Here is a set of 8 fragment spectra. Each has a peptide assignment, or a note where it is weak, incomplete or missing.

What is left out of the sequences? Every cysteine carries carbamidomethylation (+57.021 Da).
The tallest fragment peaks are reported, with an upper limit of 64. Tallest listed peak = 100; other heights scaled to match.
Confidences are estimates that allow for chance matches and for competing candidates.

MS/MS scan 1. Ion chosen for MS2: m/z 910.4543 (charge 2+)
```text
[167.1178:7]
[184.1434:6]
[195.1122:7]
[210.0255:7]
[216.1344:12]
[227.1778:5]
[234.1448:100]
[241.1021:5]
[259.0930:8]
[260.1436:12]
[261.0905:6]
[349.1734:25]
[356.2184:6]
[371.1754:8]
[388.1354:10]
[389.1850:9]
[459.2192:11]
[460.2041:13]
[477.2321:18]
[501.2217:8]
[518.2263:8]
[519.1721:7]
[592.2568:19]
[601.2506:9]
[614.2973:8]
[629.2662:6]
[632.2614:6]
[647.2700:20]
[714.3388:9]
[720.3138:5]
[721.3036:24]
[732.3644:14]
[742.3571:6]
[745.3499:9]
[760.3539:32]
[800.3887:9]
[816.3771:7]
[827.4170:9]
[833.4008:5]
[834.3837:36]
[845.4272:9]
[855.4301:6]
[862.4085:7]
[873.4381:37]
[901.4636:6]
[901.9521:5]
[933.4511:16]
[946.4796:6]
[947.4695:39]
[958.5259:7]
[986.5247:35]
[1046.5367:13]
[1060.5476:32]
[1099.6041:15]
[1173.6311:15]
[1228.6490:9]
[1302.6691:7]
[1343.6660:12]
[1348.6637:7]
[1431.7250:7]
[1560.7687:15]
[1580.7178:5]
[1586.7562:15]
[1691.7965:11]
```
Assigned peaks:
216.1344	y2-H2O
234.1448	y2
259.0930	EE internal
260.1436	b2
261.0905	ME internal
349.1734	y3
356.2184	EIL internal
371.1754	b3-H2O
388.1354	EEE internal
389.1850	b3
459.2192	y4-H2O
460.2041	y4-NH3
477.2321	y4
501.2217	EEEI internal
518.2263	b4
519.1721	MEEE internal
592.2568	y5
629.2662	b5-H2O
647.2700	b5
721.3036	y6
732.3644	a6
742.3571	b6-H2O
760.3539	b6
816.3771	y7-H2O
834.3837	y7
855.4301	b7-H2O
873.4381	b7
901.4636	precursor-H2O++
901.9521	precursor-NH3++
947.4695	y8
958.5259	a8
986.5247	b8
1060.5476	y9
1099.6041	b9
1173.6311	y10
1228.6490	b10
1302.6691	y11
1343.6660	b11
1431.7250	y12
1560.7687	y13
1586.7562	b13
1691.7965	y14
Peptide: KMEEEILLLEDQN(deam)SK
Reliability: 99%
Modified residues: deamidation on N13 | Molecular formula: C77H130N18O30S | Calculated monoisotopic mass: 1818.8921 Da | Backbone bonds with an ion: 13 of 14 | From protein: Myosin-10 (MYH10, P35580) | Position in protein: 982-996

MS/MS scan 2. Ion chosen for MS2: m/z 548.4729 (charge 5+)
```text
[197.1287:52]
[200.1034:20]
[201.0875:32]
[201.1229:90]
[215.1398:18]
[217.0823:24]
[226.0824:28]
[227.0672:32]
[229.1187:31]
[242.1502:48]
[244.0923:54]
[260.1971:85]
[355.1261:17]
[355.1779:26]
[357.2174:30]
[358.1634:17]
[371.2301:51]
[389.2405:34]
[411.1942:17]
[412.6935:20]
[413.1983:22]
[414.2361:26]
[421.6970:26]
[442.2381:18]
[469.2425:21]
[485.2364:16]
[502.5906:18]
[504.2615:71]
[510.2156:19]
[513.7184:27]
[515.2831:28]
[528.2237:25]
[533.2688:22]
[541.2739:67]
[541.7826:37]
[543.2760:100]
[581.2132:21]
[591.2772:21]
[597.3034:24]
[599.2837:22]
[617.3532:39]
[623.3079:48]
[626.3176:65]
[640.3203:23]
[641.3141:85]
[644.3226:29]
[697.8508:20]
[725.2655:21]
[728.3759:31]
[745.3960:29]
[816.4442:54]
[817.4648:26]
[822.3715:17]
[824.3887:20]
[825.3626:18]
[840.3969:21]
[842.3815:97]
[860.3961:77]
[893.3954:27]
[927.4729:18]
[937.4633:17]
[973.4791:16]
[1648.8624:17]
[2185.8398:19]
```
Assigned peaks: no assignments
Peptide: unknown

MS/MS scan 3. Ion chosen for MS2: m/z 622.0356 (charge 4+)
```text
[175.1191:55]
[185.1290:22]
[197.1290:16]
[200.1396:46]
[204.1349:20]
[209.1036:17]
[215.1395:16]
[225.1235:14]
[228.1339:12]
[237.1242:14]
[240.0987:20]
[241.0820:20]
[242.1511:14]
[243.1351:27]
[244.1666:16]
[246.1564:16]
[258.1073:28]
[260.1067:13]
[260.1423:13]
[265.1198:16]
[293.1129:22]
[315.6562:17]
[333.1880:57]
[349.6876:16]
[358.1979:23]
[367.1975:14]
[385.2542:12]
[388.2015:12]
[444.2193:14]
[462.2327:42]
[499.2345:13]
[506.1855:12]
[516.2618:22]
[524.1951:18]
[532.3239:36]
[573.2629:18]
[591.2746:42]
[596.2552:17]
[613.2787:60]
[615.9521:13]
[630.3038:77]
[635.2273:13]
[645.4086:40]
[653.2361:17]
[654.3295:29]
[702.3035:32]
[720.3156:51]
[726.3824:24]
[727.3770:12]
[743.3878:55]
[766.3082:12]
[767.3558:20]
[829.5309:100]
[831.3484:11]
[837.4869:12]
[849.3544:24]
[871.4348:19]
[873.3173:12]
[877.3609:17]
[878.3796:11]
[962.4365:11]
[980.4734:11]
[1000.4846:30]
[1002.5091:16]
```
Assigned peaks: no assignments
Peptide: unknown

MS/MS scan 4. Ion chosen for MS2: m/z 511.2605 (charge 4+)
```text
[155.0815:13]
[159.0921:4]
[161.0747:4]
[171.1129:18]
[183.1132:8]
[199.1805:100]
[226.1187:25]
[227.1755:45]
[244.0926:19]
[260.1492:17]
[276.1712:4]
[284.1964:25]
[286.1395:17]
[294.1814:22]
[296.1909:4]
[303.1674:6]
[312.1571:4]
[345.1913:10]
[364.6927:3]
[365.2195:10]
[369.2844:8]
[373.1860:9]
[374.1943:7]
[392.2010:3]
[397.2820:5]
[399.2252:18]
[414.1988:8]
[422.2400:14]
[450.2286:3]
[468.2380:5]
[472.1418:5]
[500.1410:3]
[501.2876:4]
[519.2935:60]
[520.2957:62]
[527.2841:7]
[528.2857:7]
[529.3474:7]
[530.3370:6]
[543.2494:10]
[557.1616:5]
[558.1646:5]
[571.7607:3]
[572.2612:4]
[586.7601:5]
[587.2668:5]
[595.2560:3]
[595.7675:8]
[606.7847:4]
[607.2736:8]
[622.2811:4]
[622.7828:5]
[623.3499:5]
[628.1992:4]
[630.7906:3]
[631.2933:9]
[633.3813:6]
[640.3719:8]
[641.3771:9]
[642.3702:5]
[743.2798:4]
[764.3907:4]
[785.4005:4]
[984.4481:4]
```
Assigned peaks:
155.0815	PG internal
171.1129	IG internal
183.1132	y3++
199.1805	a2
226.1187	PGA internal
227.1755	b2
260.1492	y5++
276.1712	y2-H2O
284.1964	b3
294.1814	y2
365.2195	y3
369.2844	a4
373.1860	PGAF internal
397.2820	b4
422.2400	y4
519.2935	y5
Peptide: IIGLDQVAGMSETALPGAFK and an aluminium ion in place of three protons (+23.958 Da), position not fixed by the fragments
Reliability: 40%
Alternatives: another sequence or form (confidence 60%)

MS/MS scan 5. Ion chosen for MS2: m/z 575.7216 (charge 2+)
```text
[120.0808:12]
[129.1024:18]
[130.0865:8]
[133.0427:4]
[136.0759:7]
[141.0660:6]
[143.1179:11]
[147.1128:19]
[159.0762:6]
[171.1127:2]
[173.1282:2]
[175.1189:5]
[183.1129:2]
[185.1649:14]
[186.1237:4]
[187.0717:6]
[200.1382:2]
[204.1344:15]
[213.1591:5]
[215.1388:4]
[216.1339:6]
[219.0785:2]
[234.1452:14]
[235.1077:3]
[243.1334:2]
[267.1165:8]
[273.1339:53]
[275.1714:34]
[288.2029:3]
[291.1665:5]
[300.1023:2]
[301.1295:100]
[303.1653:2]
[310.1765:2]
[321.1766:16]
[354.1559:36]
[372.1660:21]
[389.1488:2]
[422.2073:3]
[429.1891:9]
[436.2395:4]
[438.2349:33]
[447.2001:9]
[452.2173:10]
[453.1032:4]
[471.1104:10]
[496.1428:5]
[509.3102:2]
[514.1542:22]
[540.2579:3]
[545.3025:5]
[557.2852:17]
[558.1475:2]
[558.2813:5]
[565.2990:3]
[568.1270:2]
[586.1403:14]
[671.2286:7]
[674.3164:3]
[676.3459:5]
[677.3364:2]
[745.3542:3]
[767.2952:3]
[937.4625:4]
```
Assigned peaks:
129.1024	y1-H2O
130.0865	y1-NH3
147.1128	y1
159.0762	a2
187.0717	b2
216.1339	y2-H2O
234.1452	y2
300.1023	b3-H2O
303.1653	y3-H2O
321.1766	y3
452.2173	y4
453.1032	b4-H2O
471.1104	b4
558.1475	a5
565.2990	y5
568.1270	b5-H2O
586.1403	b5
Peptide: ADMEDLMSSK plus an aluminium ion in place of three protons (+23.958 Da), site not determined
Reliability: 90%
From protein: Myosin-10 (MYH10, P35580) | Position in protein: 1511-1520

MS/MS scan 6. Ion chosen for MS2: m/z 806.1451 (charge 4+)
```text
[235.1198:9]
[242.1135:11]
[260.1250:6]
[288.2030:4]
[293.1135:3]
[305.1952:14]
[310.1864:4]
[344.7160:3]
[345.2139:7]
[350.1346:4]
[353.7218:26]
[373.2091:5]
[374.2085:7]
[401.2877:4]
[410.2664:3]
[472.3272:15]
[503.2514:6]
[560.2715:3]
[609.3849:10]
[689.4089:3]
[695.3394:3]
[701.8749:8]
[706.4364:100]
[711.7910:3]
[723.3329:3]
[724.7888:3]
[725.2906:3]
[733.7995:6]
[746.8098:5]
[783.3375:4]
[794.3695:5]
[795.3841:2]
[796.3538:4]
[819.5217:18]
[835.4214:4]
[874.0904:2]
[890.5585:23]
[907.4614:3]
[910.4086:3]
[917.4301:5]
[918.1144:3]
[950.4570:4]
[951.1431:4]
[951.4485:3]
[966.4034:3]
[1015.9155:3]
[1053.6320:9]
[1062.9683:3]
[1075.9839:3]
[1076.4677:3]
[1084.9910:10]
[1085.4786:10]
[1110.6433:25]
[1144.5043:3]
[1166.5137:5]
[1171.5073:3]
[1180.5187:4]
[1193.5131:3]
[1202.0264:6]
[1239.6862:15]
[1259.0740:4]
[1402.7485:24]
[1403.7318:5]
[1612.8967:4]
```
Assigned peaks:
235.1198	PH internal
242.1135	b3-H2O
260.1250	b3
288.2030	y2
293.1135	YE internal
305.1952	y5++
345.2139	y6-NH3++
350.1346	YEG internal
353.7218	y6++
373.2091	b4
374.2085	PIY internal
401.2877	y3
410.2664	y7++
472.3272	y4
503.2514	PIYE internal
560.2715	PIYEG internal
609.3849	y5
689.4089	y6-NH3
701.8749	y12++
706.4364	y6
723.3329	PIYEGY internal
746.8098	b15-H2O++
819.5217	y7
890.5585	y8
910.4086	b18++
917.4301	b26+++
950.4570	y26+++
1053.6320	y9
1075.9839	b21-H2O++
1084.9910	b21++
1110.6433	y10
1166.5137	b22++
1202.0264	b23++
1239.6862	y11
1402.7485	y12
1612.8967	y14
Peptide: TTGIVMDSGDGVTHTVPIYEGYALPHAILR and a calcium ion in place of two protons (+37.947 Da), position not fixed by the fragments
Reliability: 40%
Alternatives: another sequence or form (confidence 60%)

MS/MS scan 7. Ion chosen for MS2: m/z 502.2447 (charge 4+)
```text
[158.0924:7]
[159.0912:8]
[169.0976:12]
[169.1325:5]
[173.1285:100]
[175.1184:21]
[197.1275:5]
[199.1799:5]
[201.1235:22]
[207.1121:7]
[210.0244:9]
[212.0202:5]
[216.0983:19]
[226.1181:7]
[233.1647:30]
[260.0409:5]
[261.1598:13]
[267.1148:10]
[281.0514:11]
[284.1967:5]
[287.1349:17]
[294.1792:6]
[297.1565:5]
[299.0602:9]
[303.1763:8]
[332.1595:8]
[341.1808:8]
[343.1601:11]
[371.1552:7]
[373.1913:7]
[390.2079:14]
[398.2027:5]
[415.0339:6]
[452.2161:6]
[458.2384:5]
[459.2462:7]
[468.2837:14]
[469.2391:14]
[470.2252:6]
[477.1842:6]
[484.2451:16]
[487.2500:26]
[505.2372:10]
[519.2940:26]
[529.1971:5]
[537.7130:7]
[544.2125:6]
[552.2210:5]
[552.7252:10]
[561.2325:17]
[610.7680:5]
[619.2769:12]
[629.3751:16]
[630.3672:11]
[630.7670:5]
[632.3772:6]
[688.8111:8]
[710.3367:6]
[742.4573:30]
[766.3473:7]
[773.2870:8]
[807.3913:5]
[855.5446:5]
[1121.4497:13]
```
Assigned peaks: no assignments
Peptide: unassigned

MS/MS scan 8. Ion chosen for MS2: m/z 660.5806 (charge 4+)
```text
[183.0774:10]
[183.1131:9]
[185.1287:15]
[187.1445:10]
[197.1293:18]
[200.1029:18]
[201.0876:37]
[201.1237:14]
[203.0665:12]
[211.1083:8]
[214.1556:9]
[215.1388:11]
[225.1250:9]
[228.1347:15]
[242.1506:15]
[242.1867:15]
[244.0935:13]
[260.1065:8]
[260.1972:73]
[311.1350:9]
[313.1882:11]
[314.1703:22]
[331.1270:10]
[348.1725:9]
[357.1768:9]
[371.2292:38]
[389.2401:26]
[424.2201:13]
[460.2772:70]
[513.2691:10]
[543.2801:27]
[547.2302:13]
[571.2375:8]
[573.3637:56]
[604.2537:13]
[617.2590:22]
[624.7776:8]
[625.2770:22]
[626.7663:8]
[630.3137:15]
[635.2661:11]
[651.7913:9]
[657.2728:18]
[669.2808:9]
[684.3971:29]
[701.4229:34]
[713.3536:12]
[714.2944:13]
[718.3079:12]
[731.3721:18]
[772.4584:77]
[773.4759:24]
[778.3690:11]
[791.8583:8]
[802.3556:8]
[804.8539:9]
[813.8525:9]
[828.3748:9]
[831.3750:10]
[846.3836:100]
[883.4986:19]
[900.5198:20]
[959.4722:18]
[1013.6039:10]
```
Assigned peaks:
183.0774	AE-H2O internal
183.1131	LS-H2O internal
185.1287	IA internal
200.1029	QA internal
201.0876	AE internal
201.1237	LS internal
203.0665	DS internal
214.1556	QI-CO internal
242.1506	QI internal
242.1867	b2
260.1972	y2
313.1882	QIA internal
314.1703	IAE internal
357.1768	b7-H2O++
371.2292	b3
389.2401	y3
460.2772	y4
543.2801	b5
573.3637	y5
630.3137	b6
657.2728	b12++
684.3971	y6-NH3
701.4229	y6
713.3536	b7-H2O
772.4584	y7
804.8539	b15-H2O++
813.8525	b15++
828.3748	b8-H2O
846.3836	b8
883.4986	y8-NH3
900.5198	y8
959.4722	b9
1013.6039	y9
Peptide: KLEGDSTDLSDQIAELQAQIAELK with an aluminium ion in place of three protons (+23.958 Da) (unlocalised)
Reliability: 90%
From protein: Myosin-9 (MYH9, P35579) | Position in protein: 1052-1075

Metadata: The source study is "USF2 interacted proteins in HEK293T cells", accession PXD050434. The sample was obtained from Homo sapiens. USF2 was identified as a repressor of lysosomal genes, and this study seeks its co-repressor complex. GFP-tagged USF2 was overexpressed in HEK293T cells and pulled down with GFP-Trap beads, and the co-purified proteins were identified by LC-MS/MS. The sample: strain: HEK293T; material: cells; genotype: overexpression of GFP-USF2; treatment: GFP-Trap pull-down (bait GFP-USF2); extract: GFP-Trap eluate. The digesting enzyme was trypsin. Spectra from Orbitrap Exploris 240, fragmentation method HCD.